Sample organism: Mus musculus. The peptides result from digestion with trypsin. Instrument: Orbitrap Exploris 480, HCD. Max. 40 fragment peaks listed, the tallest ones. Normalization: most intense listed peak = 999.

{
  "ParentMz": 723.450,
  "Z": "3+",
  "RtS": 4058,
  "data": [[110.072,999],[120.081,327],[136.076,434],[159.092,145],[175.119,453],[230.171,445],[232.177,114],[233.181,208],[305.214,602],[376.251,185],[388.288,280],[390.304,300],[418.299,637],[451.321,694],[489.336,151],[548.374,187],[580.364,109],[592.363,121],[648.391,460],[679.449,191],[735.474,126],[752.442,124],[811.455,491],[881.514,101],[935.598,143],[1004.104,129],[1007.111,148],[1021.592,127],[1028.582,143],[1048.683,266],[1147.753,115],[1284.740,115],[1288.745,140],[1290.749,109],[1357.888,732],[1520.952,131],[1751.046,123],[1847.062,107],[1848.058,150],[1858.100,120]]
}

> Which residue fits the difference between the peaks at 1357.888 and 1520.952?
Spacing 163.064 -> tyrosine (Y), residue mass 163.063.

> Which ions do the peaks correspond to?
[(175.119, "y1 +R"), (935.598, "y5"), (1048.683, "y6 +I"), (1147.753, "y7 +V"), (1357.888, "y9 +PL"), (679.449, "y9^2+"), (1520.952, "y10 +Y"), (1751.046, "y12 +TE"), (418.299, "b1 +[TMTpro]-L"), (648.391, "b3 +TE"), (811.455, "b4 +Y"), (1021.592, "b6 +PL"), (390.304, "a1"), (136.076, "Y immonium"), (305.214, "tag ion")]

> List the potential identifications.
[TMTpro]-LTEYPLVINTLK[TMTpro]R (high)

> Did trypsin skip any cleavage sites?
The missed-cleavage count is 1, with no cut after K12.